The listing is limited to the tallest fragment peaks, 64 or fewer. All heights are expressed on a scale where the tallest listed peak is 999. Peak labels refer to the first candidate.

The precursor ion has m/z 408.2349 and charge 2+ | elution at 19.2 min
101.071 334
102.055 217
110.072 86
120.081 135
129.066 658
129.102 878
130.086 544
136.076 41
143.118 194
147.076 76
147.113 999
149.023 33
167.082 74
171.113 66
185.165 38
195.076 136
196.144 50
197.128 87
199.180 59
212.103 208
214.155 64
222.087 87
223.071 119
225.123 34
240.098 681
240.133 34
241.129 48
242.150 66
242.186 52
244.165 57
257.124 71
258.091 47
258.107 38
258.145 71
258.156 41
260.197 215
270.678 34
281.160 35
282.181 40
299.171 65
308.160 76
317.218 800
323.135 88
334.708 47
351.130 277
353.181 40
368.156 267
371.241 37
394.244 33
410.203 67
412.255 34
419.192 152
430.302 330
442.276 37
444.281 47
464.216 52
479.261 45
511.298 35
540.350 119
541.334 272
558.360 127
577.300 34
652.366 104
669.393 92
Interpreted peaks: 147.113 -> y1 +K, 260.197 -> y2 +L, 317.218 -> y3 +G, 430.302 -> y4 +L, 558.360 -> y5 +Q, 258.107 -> b2 +EQ, 129.102 -> y1-H2O, 130.086 -> y1-NH3, 242.186 -> y2-H2O, 541.334 -> y5-NH3, 669.393 -> y6-NH3, 240.098 -> b2-H2O, 368.156 -> b3-H2O, 102.055 -> a1, 143.118 -> int(LG-CO), 171.113 -> int(LG), 214.155 -> int(QL-CO), 242.150 -> int(QL), 257.124 -> int(QQ), 299.171 -> int(QLG), 412.255 -> int(QLGL), 101.071 -> imm Q
Candidate peptides: {"EQQLGLK": "99%"}
Formula: C35H62N10O12; Monoisotopic mass: 814.4549 Da; Mass error: +0.5 ppm; Backbone bonds with an ion: 5 of 6; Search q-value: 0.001; Observed mass: 814.455 Da

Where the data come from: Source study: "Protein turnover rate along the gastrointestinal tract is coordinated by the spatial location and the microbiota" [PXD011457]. Source species: Mus musculus. Experimental condition: fraction: SAX fraction pH 11. Digestion: trypsin. Note that fragmentation was by HCD.